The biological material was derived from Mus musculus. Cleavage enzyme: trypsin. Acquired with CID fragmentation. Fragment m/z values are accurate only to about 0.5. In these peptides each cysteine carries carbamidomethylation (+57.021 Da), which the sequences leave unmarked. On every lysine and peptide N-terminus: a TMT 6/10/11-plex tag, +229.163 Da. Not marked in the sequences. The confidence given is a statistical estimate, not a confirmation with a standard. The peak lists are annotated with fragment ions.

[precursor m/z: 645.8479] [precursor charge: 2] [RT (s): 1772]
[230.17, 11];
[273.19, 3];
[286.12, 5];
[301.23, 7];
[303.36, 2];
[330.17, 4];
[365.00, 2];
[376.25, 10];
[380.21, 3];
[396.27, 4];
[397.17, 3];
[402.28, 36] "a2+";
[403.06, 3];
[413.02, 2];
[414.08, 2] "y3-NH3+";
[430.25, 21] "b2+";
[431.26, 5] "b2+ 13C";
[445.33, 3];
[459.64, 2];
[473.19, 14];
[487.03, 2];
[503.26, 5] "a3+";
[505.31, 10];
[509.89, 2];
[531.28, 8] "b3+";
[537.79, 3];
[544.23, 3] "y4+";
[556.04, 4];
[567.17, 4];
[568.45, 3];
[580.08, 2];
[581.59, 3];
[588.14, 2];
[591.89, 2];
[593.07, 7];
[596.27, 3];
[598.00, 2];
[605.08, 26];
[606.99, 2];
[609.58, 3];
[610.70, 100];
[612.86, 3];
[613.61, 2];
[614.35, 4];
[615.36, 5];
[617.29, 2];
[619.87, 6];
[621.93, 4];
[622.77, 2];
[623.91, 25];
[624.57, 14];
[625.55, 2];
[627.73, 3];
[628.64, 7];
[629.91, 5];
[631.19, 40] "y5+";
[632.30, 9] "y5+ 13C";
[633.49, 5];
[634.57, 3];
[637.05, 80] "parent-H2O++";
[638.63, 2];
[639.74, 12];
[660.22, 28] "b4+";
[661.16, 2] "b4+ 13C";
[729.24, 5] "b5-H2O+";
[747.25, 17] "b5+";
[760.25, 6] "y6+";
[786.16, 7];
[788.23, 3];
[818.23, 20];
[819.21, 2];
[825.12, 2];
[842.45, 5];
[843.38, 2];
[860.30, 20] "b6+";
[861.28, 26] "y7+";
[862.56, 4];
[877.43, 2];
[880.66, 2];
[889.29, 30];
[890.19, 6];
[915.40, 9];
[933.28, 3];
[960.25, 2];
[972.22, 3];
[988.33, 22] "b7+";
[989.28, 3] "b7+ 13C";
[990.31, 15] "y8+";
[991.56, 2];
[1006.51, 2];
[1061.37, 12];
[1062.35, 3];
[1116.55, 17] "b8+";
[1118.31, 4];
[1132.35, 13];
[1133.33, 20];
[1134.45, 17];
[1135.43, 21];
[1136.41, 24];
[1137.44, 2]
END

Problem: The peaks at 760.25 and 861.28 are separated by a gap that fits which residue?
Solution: Peak-to-peak difference 101.03; matches threonine (T), residue mass 101.05.

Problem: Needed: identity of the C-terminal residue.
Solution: Arginine [R].

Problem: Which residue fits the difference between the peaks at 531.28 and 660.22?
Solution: A difference of 128.94 is observed; it matches glutamate (E), residue mass 129.04.

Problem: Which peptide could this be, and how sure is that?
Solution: AETESLQQR [99%]